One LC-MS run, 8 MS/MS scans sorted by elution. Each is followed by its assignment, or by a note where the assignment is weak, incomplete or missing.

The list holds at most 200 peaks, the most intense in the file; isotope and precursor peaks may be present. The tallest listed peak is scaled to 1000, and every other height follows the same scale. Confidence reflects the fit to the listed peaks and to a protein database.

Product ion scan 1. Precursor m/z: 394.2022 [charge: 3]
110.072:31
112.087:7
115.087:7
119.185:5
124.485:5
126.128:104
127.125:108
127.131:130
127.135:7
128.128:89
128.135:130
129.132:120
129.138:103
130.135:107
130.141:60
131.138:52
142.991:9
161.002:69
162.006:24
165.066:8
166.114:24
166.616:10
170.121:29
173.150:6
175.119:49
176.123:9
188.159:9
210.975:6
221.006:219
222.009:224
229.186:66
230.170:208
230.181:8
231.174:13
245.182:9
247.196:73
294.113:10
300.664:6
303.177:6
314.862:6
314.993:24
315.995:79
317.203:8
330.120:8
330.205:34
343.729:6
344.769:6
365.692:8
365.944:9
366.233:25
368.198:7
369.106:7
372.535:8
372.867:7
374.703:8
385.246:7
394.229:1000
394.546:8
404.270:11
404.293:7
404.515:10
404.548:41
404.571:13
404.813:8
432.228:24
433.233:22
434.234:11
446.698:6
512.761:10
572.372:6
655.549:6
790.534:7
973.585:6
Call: not identified

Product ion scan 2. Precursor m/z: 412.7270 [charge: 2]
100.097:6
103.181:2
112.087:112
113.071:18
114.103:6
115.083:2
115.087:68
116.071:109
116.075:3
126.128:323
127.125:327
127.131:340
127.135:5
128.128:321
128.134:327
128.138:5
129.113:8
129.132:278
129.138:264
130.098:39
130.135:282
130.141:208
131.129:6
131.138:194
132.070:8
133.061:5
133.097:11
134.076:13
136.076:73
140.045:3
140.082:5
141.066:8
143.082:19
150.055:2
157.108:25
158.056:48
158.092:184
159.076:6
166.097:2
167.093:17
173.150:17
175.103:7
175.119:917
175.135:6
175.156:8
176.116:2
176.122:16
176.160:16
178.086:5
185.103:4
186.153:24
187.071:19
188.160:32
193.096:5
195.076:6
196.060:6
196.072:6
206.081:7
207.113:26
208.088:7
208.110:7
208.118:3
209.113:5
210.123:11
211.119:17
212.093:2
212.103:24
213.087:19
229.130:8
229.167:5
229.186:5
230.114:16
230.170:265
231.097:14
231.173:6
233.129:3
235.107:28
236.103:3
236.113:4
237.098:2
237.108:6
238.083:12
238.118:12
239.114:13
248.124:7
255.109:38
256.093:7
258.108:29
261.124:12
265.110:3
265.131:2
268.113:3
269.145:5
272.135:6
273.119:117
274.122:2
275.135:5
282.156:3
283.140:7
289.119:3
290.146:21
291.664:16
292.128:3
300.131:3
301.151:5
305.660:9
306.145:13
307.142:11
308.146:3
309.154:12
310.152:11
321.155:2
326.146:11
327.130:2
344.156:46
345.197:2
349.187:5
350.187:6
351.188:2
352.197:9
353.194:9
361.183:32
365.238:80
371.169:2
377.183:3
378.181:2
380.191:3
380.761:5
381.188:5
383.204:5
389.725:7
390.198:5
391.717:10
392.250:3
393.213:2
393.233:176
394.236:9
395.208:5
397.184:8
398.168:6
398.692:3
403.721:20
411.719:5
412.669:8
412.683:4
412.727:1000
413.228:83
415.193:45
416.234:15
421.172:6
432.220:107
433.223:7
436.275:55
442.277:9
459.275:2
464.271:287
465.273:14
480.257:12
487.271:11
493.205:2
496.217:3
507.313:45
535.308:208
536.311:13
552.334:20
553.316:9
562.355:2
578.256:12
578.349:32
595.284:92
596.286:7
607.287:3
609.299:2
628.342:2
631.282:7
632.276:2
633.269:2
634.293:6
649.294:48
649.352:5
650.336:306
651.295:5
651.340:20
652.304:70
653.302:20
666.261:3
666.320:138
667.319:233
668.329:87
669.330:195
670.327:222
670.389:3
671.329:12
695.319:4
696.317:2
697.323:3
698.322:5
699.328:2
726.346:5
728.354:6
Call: none found

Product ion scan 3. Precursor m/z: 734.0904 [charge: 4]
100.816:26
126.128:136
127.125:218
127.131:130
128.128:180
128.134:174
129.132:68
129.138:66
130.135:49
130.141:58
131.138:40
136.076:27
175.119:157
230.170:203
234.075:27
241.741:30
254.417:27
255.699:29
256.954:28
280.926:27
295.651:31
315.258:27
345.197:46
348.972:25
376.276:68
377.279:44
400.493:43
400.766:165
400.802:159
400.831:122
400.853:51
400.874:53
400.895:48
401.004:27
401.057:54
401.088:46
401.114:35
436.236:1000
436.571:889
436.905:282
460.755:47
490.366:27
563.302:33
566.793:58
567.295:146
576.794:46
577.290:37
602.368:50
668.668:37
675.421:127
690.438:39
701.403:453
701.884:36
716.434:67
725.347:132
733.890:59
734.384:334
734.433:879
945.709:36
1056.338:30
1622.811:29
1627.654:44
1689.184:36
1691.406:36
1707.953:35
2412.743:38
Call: unknown

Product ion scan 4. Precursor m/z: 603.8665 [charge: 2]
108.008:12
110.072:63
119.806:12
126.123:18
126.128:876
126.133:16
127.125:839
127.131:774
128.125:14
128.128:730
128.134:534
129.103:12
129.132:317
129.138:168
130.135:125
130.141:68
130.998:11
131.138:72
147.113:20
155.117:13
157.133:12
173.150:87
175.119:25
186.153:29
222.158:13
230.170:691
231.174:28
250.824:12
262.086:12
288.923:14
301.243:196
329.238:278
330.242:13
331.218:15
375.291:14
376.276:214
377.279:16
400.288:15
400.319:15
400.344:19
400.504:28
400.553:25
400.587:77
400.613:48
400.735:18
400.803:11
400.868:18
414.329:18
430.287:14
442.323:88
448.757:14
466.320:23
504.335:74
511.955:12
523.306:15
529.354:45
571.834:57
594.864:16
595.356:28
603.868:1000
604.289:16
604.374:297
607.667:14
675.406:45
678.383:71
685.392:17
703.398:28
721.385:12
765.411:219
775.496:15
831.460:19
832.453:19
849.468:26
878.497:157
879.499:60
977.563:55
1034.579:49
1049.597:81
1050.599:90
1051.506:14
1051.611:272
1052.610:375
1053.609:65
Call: none found

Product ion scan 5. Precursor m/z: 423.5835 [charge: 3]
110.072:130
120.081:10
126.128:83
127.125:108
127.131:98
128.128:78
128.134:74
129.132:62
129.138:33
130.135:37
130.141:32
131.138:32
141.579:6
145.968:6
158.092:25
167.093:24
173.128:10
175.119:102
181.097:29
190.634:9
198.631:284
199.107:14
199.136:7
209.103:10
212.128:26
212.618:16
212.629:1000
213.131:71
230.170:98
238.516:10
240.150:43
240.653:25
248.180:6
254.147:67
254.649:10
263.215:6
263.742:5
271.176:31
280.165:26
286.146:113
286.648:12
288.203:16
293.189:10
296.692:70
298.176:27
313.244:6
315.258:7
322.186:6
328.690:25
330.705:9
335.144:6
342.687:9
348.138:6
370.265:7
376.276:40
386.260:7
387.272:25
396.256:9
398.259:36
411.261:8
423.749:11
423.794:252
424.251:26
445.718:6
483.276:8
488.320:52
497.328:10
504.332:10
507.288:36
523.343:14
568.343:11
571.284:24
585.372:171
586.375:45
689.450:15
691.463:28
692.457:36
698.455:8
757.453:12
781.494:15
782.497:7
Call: no reliable match

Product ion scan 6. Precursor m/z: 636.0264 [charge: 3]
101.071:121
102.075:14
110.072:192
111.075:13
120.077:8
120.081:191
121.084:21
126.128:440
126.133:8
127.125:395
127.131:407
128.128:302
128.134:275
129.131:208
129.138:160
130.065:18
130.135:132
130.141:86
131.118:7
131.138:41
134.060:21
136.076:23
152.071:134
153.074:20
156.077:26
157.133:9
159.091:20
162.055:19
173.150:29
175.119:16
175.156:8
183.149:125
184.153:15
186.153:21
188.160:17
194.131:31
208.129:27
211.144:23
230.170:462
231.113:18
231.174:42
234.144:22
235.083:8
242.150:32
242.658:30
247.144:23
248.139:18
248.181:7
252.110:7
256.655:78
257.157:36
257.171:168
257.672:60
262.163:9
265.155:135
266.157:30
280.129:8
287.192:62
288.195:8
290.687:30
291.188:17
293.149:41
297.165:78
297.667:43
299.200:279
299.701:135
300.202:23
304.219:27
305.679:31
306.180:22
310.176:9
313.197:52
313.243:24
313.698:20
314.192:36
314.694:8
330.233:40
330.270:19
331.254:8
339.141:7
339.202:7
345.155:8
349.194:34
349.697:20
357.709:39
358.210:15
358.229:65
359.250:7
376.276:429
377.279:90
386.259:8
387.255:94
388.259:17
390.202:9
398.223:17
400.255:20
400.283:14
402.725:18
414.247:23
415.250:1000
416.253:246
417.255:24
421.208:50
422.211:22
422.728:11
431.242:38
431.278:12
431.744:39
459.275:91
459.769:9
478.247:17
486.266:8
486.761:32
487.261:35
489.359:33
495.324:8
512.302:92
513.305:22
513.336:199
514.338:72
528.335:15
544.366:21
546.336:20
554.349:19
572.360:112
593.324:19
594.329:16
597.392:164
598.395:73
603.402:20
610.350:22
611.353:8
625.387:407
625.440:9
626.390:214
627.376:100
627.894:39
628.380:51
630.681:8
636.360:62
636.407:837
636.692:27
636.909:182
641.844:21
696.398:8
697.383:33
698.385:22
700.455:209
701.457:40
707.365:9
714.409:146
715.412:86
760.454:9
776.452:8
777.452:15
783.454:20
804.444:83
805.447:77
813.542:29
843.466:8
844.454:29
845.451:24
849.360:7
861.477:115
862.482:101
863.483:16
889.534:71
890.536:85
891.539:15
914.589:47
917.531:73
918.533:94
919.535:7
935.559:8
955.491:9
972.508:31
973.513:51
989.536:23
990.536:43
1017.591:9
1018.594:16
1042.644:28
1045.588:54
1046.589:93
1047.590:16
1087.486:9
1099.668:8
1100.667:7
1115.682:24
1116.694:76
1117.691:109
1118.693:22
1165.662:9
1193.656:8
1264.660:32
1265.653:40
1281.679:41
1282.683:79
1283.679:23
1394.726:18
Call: no confident match

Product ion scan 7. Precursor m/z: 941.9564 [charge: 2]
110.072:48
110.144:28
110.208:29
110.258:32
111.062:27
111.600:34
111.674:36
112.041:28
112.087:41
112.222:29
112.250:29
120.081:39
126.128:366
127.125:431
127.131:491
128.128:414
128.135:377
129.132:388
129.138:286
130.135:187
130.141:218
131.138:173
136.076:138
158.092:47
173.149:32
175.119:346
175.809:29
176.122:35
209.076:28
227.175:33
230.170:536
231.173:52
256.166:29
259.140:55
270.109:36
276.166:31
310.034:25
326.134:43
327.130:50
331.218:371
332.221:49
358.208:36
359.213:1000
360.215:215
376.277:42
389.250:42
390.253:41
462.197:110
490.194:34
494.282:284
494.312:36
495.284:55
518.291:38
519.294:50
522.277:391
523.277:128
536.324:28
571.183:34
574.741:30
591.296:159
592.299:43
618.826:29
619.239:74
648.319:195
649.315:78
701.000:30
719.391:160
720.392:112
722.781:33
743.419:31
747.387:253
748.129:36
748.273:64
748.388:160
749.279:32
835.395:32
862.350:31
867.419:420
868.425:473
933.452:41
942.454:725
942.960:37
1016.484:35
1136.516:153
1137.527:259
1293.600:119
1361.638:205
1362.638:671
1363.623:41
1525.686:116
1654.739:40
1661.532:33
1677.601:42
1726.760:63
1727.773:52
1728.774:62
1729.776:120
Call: unassigned

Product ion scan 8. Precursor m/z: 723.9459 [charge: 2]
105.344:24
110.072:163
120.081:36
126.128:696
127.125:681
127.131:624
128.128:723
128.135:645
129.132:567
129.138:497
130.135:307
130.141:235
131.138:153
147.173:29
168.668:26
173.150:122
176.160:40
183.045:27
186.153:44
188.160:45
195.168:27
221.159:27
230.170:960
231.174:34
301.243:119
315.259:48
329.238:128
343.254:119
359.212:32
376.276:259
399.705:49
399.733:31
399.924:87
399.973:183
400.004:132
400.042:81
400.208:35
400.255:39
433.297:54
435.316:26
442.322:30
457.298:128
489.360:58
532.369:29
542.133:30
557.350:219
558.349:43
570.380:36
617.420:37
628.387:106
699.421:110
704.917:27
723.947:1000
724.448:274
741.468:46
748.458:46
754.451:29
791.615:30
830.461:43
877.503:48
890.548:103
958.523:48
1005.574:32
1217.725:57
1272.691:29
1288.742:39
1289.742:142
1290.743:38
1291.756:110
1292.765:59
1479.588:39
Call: [TMT6plex]-LNIEMQLK[TMT6plex] (probable)
Identified fragments: 376.276: y1, 489.360: y2, 617.420: y3, 748.458: y4, 877.503: y5, 343.254: b1, 457.298: b2, 570.380: b3, 699.421: b4, 830.461: b5, 958.523: b6, 315.259: a1, 230.170: intact tag, 126.128: reporter, 127.125: reporter, 127.131: reporter, 128.128: reporter, 128.135: reporter, 129.132: reporter, 129.138: reporter, 130.135: reporter, 130.141: reporter, 131.138: reporter, 231.174: intact tag isotope

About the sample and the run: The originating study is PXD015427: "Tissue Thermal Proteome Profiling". In terms of species, the sample is from Rattus norvegicus. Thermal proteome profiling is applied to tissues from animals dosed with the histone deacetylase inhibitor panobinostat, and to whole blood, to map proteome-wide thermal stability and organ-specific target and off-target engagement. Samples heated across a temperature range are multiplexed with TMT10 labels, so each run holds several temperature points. Peptides were produced with trypsin as the protease. For these measurements the instrument was Q Exactive and fragmentation was done by HCD.